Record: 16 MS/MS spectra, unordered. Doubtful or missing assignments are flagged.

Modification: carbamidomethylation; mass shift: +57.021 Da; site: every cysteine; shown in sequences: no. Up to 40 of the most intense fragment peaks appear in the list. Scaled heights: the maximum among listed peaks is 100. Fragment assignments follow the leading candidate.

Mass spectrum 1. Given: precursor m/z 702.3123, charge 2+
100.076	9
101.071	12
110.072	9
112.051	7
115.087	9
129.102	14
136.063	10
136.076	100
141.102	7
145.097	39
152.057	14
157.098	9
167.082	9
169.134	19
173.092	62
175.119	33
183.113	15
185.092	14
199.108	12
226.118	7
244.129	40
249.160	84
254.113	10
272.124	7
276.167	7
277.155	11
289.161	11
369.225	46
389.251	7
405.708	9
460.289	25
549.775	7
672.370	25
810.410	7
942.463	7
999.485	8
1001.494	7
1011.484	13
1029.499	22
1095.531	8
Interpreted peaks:
136.08 Y immonium
175.12 y(1)
249.16 a(2)
276.17 y(2)
277.16 b(2)
389.25 y(3)
460.29 y(4)
672.37 y(6)
942.46 y(10)-H3PO4
1029.50 y(11)-H3PO4
What it could be: {"YISGGSS(ph)PDALTR": 0.65, "YISGGS(ph)SPDALTR": 0.25, "YIS(ph)GGSSPDALTR": 0.05}
Localization is not certain.

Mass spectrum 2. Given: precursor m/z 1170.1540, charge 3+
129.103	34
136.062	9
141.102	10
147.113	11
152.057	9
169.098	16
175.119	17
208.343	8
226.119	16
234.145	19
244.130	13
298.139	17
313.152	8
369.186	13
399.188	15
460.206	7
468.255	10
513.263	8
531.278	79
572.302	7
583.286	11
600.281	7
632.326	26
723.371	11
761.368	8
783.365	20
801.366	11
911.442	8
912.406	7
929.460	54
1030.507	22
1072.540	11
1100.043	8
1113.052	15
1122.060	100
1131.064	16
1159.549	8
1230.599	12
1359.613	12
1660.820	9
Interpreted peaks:
129.10 y(1)-H2O
141.10 internal-PA-CO
147.11 y(1)
169.10 internal-PA
226.12 b(2)-H2O
234.15 y(2)
244.13 b(2)
298.14 internal-PAE
313.15 b(3)-H2O
399.19 internal-AETP
460.21 b(4)
513.26 y(5)-H2O
531.28 y(5)
632.33 y(6)
761.37 y(7)
911.44 y(9)-H2O
929.46 y(9)
1030.51 y(10)
1159.55 y(11)
What it could be: {"DKSEGSS(ph)KPASLS(ph)SSFS(ph)NIEAETPAETPAESK": 0.10, "DKSEGSS(ph)KPASLS(ph)S(ph)SFSNIEAETPAETPAESK": 0.10, "DKSEGSS(ph)KPAS(ph)LSSSFS(ph)NIEAETPAETPAESK": 0.10, "DKSEGSS(ph)KPASLS(ph)SS(ph)FSNIEAETPAETPAESK": 0.10}
Localization is not certain.

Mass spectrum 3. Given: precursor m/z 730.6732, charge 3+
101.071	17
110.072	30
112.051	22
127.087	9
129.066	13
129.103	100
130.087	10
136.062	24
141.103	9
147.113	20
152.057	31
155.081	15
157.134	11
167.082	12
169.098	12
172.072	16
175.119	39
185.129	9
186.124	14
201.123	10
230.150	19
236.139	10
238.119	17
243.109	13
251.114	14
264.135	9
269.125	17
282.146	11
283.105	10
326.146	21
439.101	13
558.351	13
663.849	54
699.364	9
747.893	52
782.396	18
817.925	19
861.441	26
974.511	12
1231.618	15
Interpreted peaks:
101.07 a(2)
129.07 b(2)
175.12 y(1)
243.11 b(3)
269.13 internal-PGN
283.11 b(4)-NH3
558.35 y(4)
663.85 y(12)++
699.36 y(13)++
747.89 y(14)++
817.93 y(16)-H3PO4++
861.44 y(17)-H3PO4++
What it could be: {"GANGASAS(ph)PAPGNLSANDNIRR": 0.90}
Formula: C84H141N32O35P
Calculated mass: 2188.9975 Da
Backbone bonds with an ion: 7 of 21
Stretches of unproven order: G1-A2, G4-S8, P11-D18, N19-R21

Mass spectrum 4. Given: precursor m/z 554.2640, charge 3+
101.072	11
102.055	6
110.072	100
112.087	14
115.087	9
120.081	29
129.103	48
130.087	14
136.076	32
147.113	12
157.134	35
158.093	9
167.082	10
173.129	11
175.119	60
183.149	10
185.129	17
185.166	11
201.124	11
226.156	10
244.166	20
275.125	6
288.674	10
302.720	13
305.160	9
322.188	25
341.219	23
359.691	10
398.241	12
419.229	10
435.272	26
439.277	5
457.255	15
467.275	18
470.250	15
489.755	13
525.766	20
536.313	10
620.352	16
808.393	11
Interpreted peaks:
101.07 Q immonium
110.07 H immonium
112.09 R-NH3 immonium
120.08 F immonium
157.13 a(2)
158.09 y(1)-NH3
175.12 y(1)
185.13 b(2)
275.13 internal-HH
305.16 y(2)-NH3
322.19 b(3)
435.27 y(3)
620.35 y(5)
What it could be: {"ALHHS(ph)VSNNGQIFR selected as M+1": 0.40, "ALHHSVS(ph)NNGQIFR selected as M+1": 0.25}
Localization is not certain.

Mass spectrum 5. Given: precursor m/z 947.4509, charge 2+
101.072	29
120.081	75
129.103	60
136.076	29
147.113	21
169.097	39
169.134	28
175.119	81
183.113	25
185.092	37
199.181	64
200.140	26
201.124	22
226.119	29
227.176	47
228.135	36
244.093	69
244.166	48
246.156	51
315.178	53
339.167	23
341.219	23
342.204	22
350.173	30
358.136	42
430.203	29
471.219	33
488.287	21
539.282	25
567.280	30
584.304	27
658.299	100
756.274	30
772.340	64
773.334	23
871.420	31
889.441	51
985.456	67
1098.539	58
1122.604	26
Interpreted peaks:
101.07 Q immonium
175.12 y(1)
199.18 a(2)
200.14 internal-NL-CO
227.18 b(2)
228.14 internal-NL
244.09 internal-DQ
246.16 y(2)
315.18 y(3)-H3PO4
341.22 internal-NLL
342.20 b(3)
358.14 internal-DQN
430.20 y(4)-H3PO4
471.22 internal-LDQN
567.28 b(5)-NH3
584.30 b(5)
658.30 y(6)-H3PO4
756.27 y(6)
772.34 y(7)-H3PO4
985.46 y(9)-H3PO4
1098.54 y(10)-H3PO4
What it could be: {"LLDQNLLNVNPMDS(ph)AR selected as M+1": 0.99}
Formula: C76H130N23O29PS
Calculated mass: 1891.8863 Da
Backbone bonds with an ion: 6 of 15
Stretches of unproven order: Q4-N5, L6-N10, P11-S14

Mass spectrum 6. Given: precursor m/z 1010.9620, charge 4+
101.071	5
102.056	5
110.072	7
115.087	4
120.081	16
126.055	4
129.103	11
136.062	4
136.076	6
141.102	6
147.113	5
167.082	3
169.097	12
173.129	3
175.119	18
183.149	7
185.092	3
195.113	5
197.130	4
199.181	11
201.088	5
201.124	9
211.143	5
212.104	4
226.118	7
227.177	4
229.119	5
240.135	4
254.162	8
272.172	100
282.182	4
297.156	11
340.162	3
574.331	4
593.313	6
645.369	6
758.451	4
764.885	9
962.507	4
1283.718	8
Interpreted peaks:
101.07 Q immonium
102.06 E immonium
110.07 H immonium
136.08 Y immonium
175.12 y(1)
183.15 internal-LP-CO
195.11 internal-PP
199.18 a(2)
201.09 internal-EA
201.12 internal-ID-CO
211.14 internal-LP
227.18 b(2)
229.12 internal-ID
254.16 y(2)-H2O
272.17 y(2)
What it could be: {"LLPPPPKPIEAEEIDDVEYES(ph)GADIQEM(ox)GAHQGDPR selected as M+2": 0.40, "LLPPPPKPIEAEEIDDVEY(ph)ESGADIQEM(ox)GAHQGDPR selected as M+2": 0.15}
Localization is not certain.

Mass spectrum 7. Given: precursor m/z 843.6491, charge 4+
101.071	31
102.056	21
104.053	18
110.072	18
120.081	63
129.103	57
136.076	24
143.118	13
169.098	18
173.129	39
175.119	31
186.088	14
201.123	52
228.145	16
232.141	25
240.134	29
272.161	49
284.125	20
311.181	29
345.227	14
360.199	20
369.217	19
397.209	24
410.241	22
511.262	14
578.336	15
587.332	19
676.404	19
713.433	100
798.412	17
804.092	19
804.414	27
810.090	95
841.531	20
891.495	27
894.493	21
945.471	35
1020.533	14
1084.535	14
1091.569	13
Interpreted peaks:
101.07 Q immonium
102.06 E immonium
110.07 H immonium
120.08 F immonium
175.12 y(1)
511.26 b(5)-H3PO4
676.40 y(6)
891.50 y(9)
1020.53 y(10)
1091.57 y(11)
What it could be: {"TSRPS(ph)PSHT(ph)PFKSPSPGIEQAEGSASTLLSR selected as M+2": 0.10, "TSRPS(ph)PSHTPFKS(ph)PSPGIEQAEGSASTLLSR selected as M+2": 0.10, "TSRPS(ph)PSHTPFKSPS(ph)PGIEQAEGSASTLLSR selected as M+2": 0.10}
Localization is not certain.

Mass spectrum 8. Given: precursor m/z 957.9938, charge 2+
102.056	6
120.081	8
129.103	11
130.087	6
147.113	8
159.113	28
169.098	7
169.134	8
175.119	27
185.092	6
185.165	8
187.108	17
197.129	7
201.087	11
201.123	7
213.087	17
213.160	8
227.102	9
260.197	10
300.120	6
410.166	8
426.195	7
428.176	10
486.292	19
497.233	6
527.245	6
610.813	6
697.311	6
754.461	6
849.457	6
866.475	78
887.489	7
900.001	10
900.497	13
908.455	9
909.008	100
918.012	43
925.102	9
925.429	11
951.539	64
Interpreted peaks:
102.06 E immonium
175.12 y(1)
185.17 internal-IV-CO
201.12 internal-SI
213.16 internal-IV
754.46 b(7)
849.46 y(8)-NH3
866.48 y(8)
909.01 prec-H3PO4++
951.54 b(9)-H3PO4
What it could be: {"ALNSIVRQS(ph)PPPITGER": 0.60}

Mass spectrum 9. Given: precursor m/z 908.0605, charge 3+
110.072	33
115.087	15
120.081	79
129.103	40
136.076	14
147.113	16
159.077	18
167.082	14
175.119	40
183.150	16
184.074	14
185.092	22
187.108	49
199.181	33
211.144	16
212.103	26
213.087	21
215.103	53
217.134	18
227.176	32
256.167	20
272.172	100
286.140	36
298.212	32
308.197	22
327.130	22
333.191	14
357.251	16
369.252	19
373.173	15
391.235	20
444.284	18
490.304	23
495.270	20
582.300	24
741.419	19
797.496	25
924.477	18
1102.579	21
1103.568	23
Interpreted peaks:
110.07 H immonium
120.08 F immonium
129.10 y(1)-H2O
136.08 Y immonium
147.11 y(1)
185.09 a(2)
213.09 b(2)
327.13 b(3)
357.25 y(3)
444.28 y(4)
741.42 y(7)
924.48 y(10)-H3PO4
What it could be: {"DPNPYFSHGGFM(ox)SFVGGS(ph)PAESPLK selected as M+1": 0.75, "DPNPYFSHGGFM(ox)S(ph)FVGGSPAESPLK selected as M+1": 0.05}
Localization is not certain.

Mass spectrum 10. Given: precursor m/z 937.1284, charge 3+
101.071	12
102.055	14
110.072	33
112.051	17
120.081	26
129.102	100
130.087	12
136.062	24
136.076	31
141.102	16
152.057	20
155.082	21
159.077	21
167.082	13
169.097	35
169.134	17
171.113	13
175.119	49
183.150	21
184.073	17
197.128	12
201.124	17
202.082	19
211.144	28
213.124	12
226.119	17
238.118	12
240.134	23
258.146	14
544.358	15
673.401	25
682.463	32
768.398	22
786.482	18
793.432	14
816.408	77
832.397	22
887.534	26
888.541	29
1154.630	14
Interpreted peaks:
159.08 b(2)
175.12 y(1)
240.13 b(3)-H2O
258.15 b(3)
816.41 y(8)
1154.63 y(11)
What it could be: {"SAVGDTVIARPTGM(ox)TT(ph)PLKPSAPAMSR selected as M+1": 0.25, "SAVGDT(ph)VIARPTGM(ox)TTPLKPSAPAMSR selected as M+1": 0.10, "SAVGDTVIARPTGM(ox)T(ph)TPLKPSAPAMSR selected as M+1": 0.05}
Localization is not certain.

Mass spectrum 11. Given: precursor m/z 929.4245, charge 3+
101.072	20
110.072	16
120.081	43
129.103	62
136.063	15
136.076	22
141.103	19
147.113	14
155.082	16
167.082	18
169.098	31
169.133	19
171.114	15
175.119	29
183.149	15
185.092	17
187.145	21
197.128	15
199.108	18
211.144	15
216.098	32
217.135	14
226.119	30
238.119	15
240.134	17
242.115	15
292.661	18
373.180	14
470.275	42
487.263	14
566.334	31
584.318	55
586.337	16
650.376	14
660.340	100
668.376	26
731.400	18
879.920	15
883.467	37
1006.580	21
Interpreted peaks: no assignments
What it could be: none found

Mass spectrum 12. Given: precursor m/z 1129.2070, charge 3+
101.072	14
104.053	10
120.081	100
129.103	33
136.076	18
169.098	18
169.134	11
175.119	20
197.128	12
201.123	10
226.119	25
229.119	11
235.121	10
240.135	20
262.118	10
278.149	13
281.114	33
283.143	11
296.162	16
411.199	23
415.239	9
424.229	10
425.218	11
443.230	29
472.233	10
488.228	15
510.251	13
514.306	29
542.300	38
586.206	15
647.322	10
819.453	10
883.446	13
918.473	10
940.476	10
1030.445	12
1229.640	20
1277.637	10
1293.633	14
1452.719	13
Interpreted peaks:
101.07 Q immonium
104.05 M immonium
175.12 y(1)
542.30 b(7)
940.48 y(20)-H3PO4++
1277.64 y(12)
What it could be: {"IGLGGGSGHGRAQSATTSGPN(deam)GVSGLPRPGS(ph)GMGLR selected as M+1": 0.50}

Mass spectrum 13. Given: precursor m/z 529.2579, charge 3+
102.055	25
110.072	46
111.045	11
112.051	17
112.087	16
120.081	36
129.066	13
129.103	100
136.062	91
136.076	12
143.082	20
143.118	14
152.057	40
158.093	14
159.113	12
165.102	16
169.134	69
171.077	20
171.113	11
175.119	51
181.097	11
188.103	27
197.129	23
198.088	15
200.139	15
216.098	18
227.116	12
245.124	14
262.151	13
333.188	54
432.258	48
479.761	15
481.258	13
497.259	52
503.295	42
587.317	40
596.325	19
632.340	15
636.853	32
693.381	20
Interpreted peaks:
110.07 H immonium
112.09 R-NH3 immonium
188.10 a(2)
198.09 b(2)-H2O
216.10 b(2)
497.26 y(5)
587.32 y(12)-H3PO4++
596.33 y(6)
636.85 y(13)-H3PO4++
693.38 y(7)
What it could be: {"NTVSRPAS(ph)PVGGHRA": 0.85, "NTVS(ph)RPASPVGGHRA": 0.05}
Localization is not certain.
Formula: C62H105N24O23P
Calculated mass: 1584.7522 Da
Backbone bonds with an ion: 4 of 14
Stretches of unproven order: N1-T2, V3-S8, G11-A15

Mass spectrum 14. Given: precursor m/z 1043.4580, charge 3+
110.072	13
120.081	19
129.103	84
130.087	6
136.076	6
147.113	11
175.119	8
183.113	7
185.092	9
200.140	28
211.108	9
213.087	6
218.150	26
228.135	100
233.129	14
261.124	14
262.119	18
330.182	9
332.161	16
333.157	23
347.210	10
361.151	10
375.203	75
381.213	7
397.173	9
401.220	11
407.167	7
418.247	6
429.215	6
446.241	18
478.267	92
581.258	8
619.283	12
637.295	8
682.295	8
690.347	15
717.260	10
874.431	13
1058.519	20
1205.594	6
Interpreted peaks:
110.07 H immonium
120.08 F immonium
129.10 y(1)-H2O
130.09 y(1)-NH3
136.08 Y immonium
147.11 y(1)
185.09 internal-PS
200.14 a(2)
211.11 b(2)-NH3
213.09 internal-PD
218.15 y(2)
228.14 b(2)
233.13 internal-PY-CO
261.12 internal-PY
262.12 internal-NF
332.16 internal-FPS
333.16 internal-NFA
347.21 a(3)
375.20 b(3)
381.21 y(3)
397.17 internal-PSPD
407.17 internal-PGHD
418.25 a(4)
429.22 b(4)-NH3
446.24 b(4)
478.27 y(4)
581.26 internal-PSPSPD
690.35 y(6)
874.43 y(8)
1058.52 y(10)
1205.59 y(11)
What it could be: {"INFAKPPS(ph)ASNT(ph)PGHDGAFPSPSPDPYAK selected as M+1": 0.45, "INFAKPPSAS(ph)NT(ph)PGHDGAFPSPSPDPYAK selected as M+1": 0.35, "INFAKPPS(ph)AS(ph)NTPGHDGAFPSPSPDPYAK selected as M+1": 0.10}
Localization is not certain.

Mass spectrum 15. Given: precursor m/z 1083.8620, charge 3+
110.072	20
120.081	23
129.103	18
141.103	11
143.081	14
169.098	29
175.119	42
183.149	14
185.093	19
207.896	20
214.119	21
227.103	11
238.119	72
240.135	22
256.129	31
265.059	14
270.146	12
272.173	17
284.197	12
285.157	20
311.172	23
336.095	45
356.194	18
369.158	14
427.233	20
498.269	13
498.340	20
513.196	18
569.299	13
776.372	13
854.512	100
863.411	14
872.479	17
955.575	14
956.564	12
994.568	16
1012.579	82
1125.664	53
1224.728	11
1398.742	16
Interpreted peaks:
110.07 H immonium
120.08 F immonium
141.10 internal-PA-CO
169.10 internal-PA
175.12 y(1)
185.09 b(2)
238.12 b(3)-H2O
256.13 b(3)
369.16 b(4)-H2O
498.34 y(4)
854.51 y(8)
994.57 y(10)-H2O
1012.58 y(10)
1125.66 y(11)
1224.73 y(12)
What it could be: {"SPAMSSLT(ph)PAHSPGSFSNSTVIGTPTSAPILR selected as M+1": 0.30, "SPAMSSLTPAHS(ph)PGSFSNSTVIGTPTSAPILR selected as M+1": 0.30, "SPAMSS(ph)LTPAHSPGSFSNSTVIGTPTSAPILR selected as M+1": 0.05, "S(ph)PAMSSLTPAHSPGSFSNSTVIGTPTSAPILR selected as M+1": 0.05}
Localization is not certain.

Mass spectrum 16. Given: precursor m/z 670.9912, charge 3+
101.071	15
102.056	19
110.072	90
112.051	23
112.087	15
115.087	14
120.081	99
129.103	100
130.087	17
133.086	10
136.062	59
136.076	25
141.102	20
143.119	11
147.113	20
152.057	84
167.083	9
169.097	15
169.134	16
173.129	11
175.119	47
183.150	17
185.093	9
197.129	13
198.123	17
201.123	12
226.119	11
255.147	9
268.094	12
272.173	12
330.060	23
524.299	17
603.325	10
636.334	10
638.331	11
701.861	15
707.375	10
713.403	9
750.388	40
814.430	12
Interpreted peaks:
101.07 Q immonium
102.06 E immonium
110.07 H immonium
112.09 R-NH3 immonium
175.12 y(1)
255.15 y(2)-NH3
272.17 y(2)
701.86 y(13)++
750.39 y(14)++
814.43 y(15)++
What it could be: {"S(ph)QSKPPHARPTPESSAPR selected as M+1": 0.65, "SQS(ph)KPPHARPTPESSAPR selected as M+1": 0.20}
Localization is not certain.

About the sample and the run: Species sampled: Neurospora crassa. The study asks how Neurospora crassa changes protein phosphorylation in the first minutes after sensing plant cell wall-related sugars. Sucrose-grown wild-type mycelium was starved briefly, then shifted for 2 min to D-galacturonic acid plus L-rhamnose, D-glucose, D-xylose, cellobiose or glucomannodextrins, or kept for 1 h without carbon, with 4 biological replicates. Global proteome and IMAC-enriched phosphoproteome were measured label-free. Peptides were produced with trypsin as the protease. Spectra from Q Exactive.